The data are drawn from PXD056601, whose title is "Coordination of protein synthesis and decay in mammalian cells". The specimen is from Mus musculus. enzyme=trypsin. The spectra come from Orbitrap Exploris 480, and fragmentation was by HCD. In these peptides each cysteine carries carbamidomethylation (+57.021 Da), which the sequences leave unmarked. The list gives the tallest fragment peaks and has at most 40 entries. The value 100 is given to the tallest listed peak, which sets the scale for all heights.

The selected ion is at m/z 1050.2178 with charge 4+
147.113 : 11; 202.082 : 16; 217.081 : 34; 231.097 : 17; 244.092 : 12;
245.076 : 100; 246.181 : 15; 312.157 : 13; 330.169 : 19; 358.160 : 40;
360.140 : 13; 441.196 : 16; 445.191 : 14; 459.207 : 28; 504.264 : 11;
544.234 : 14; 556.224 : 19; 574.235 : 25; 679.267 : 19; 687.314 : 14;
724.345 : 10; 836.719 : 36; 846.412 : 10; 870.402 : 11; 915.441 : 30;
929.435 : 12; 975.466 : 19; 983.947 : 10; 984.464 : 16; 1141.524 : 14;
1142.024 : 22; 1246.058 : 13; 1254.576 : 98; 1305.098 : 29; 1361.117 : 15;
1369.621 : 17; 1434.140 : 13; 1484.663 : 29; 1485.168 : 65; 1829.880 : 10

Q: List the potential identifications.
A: DELTDLDQSNVTEETPEGEEHPVADTENKENEVEEVK (0.99)

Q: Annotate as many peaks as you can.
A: y1 = 147.11 | internal SN = 202.08 | a2 = 217.08 | internal TE = 231.10 | internal DQ = 244.09 | b2 = 245.08 | y2 = 246.18 | a3 = 330.17 | b3 = 358.16 | internal TEE = 360.14 | b4-H2O = 441.20 | internal TDLD = 445.19 | b4 = 459.21 | y4 = 504.26 | b5-H2O = 556.22 | b5 = 574.24 | internal PEGEEH = 679.27 | b6 = 687.31 | y12++ = 724.35 | y22+++ = 836.72 | y7 = 846.41 | y23+++ = 870.40 | y16++ = 915.44 | y8 = 975.47 | y20++ = 1141.52 | y20++ 13C = 1142.02 | y22-NH3++ = 1246.06 | y22++ = 1254.58 | y23++ = 1305.10 | y24-NH3++ = 1361.12 | y24++ = 1369.62 | y25++ = 1434.14 | y26++ = 1484.66 | y26++ 13C = 1485.17 | y16 = 1829.88

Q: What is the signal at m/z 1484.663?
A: m/z 1484.663: y26++, the last 26 residues (TEETPEGEEHPVADTENKENEVEEVK), charge 2+.

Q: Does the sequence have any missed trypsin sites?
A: 1, on the C-terminal side of K29.